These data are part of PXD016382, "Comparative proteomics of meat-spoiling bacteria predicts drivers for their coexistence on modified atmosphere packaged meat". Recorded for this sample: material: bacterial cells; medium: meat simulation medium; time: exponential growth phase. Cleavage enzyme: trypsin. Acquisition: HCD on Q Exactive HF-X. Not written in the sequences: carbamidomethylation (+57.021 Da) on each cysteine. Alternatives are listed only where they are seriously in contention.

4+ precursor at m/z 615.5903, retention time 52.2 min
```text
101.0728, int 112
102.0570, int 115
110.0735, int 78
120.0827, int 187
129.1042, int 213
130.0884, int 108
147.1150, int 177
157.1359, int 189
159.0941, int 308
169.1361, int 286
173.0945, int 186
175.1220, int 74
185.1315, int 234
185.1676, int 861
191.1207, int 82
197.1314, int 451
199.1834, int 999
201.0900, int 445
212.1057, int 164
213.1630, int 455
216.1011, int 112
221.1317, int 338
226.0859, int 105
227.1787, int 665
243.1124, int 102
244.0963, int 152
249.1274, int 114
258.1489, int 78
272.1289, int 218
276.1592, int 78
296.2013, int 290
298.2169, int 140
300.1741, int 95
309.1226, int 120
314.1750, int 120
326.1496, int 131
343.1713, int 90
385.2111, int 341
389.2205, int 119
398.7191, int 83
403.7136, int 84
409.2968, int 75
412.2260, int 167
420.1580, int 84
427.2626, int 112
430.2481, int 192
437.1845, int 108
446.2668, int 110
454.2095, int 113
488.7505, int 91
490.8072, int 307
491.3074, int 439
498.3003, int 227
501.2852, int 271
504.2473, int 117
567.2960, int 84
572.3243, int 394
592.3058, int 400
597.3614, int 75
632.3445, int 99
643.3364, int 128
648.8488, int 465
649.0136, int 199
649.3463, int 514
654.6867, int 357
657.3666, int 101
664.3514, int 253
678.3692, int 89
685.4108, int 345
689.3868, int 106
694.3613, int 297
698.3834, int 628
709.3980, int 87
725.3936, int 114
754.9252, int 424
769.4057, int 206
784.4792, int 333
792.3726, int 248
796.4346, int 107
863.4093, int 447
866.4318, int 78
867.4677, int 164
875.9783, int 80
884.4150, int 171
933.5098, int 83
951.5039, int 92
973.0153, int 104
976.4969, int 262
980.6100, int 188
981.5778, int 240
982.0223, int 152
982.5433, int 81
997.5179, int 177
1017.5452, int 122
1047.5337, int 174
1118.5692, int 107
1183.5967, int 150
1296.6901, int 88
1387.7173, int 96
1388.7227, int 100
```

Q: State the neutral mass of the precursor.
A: 2458.332 Da, the result of (m/z minus 1.00728) times 4.

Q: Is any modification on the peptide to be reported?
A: No, none to report.

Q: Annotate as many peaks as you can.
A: {"Q immonium": 101.07, "E immonium": 102.06, "H immonium": 110.07, "y1-H2O": 129.10, "y1-NH3": 130.09, "y1": 147.12, "W immonium": 159.09, "a2": 199.18, "b2": 227.18, "y2-NH3": 258.15, "internal-AEA": 272.13, "b3": 298.22, "internal-LAE": 314.18, "internal-PNN": 326.15, "y6++": 385.21, "y3": 389.22, "b4": 427.26, "internal-PNNQ": 454.21, "b5": 498.30, "y4": 504.25, "internal-PNNQL": 567.30, "y9++": 592.31, "y5": 632.34, "y10++": 648.85, "y10++ iso1": 649.35, "y16+++": 654.69, "y17+++": 678.37, "y11++": 698.38, "b7": 709.40, "y12++": 754.93, "y6": 769.41, "y7-H2O": 866.43, "y14-NH3++": 867.47, "y14++": 875.98, "b9": 951.50, "y16-NH3++": 973.02, "y8": 997.52, "y9": 1183.60, "y10": 1296.69}

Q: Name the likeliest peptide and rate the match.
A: ILAEAPNNQLVIWLDHKDNQK
P(correct): 99%
Probable second peptide in the scan: TFPVVLAAPTGR/2 at m/z 614.87, with y1 175.12, b2 249.13, y4 430.25, y5 501.29, y6 572.32, y7 685.41, y8 784.48, y10 980.61